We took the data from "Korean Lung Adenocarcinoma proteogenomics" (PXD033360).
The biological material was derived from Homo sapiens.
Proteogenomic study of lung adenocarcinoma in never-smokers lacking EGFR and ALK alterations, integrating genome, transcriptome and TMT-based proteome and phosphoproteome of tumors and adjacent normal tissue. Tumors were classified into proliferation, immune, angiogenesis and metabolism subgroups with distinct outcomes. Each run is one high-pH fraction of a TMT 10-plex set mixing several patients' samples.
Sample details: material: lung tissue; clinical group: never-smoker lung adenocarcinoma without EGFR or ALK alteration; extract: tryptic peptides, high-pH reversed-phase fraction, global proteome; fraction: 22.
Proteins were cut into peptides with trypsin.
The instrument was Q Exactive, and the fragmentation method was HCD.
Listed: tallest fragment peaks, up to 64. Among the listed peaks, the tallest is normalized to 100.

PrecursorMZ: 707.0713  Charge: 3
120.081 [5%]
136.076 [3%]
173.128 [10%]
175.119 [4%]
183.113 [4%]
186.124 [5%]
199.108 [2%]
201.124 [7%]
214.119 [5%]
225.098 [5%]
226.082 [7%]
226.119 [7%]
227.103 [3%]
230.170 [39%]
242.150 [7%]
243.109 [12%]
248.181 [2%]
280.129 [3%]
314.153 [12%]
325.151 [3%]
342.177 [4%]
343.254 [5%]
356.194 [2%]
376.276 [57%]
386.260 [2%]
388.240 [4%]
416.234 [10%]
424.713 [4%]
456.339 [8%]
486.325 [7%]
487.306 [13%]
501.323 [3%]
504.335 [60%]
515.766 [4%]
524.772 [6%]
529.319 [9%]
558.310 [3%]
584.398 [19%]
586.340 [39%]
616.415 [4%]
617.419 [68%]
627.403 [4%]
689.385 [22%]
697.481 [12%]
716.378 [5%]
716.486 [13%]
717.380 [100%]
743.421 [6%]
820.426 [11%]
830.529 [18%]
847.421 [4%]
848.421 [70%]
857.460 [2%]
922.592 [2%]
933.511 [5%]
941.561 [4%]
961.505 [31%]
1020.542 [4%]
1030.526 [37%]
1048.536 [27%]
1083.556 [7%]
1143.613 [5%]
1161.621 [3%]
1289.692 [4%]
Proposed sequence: (tmt)-GELGMMLSLQNVIQK(tmt)
Estimated probability: 99%
Mods: a TMT 6/10/11-plex tag on the N-terminus and a TMT 6/10/11-plex tag on K15 | Chemical formula: C87[13C]8H165N21[15N]2O26S2 | Error: -1.2 ppm | Backbone bonds with an ion: 13 of 14 | From protein: Armadillo repeat-containing protein 1 (ARMC1, Q9NVT9) | Protein positions: 78-92 | Observed mass: 2118.192 Da
Assignments: y1 376.276 | y2 504.335 | y3 617.419 | y4 716.486 | y5 830.529 | b2 416.234 | b3 529.319 | b4 586.340 | b5 717.380 | b6 848.421 | b7 961.505 | b8 1048.536 | b9 1161.621 | y2-H2O 486.325 | y2-NH3 487.306 | y6-NH3 941.561 | b8-H2O 1030.526 | b9-H2O 1143.613 | a2 388.240 | a3 501.323 | a5 689.385 | a6 820.426 | a7 933.511 | a8 1020.542 | int LS-CO 173.128 | int LS-H2O 183.113 | int NV-CO 186.124 | int LS 201.124 | int NV 214.119 | int LQ 242.150 | int QN 243.109 | int QNV 342.177 | int LQN 356.194 | tag ion 230.170